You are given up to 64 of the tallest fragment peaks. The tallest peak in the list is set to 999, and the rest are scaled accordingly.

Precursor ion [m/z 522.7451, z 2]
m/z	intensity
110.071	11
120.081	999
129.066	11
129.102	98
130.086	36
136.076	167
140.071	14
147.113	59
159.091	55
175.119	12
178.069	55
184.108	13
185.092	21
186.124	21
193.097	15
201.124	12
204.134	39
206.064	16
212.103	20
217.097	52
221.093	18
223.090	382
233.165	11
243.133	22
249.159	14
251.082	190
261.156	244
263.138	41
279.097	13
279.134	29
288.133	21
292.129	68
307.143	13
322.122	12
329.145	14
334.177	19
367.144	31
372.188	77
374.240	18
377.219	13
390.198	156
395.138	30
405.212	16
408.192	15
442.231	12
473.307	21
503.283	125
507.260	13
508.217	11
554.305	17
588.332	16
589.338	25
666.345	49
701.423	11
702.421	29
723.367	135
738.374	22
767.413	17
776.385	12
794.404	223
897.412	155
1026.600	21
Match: FCAGYLEGGK 0.99
Modified residues: none
Calculated monoisotopic mass: 1043.4746 Da
Precursor error: +1.0 ppm
Share of listed intensity explained: 82%
Bonds covered: 9 of 9
From protein: Serine protease 1 (PRSS1, P00760)
Position in protein: 184-193
Organism: Bos taurus
Observed mass: 1043.476 Da
Termini: one end was not made by the enzyme
Order not fixed by the main ion series: none
Labelled peaks: imm F 120.081, a_2 223.090, y_3 261.156, y_8 794.404, b_2 251.082, imm Y 136.076, y_4 390.198, y_9 897.412, y_7 723.367, y_5 503.283, y_1-H2O 129.102, y_4-H2O 372.188, internal-AGY 292.129, y_1 147.113, y_6 666.345, y_2 204.134, y_1-NH3 130.086, internal-CAGY 395.138, internal-LE 243.133, y_2-H2O 186.124, internal-GYL 334.177, internal-GY 221.093, internal-AGYL 405.212, internal-GY-CO 193.097, b_3 322.122, internal-AG 129.066

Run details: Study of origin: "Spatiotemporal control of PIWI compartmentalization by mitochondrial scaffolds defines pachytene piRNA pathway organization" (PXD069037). Taxonomy: Mus musculus. Experimental condition: material: testis; genotype: wild type; time: adult; extract: immunoprecipitate. Proteolysis was carried out with trypsin. Mass spectrometer used: Q Exactive. Note that fragments of known charge are reported as if singly charged.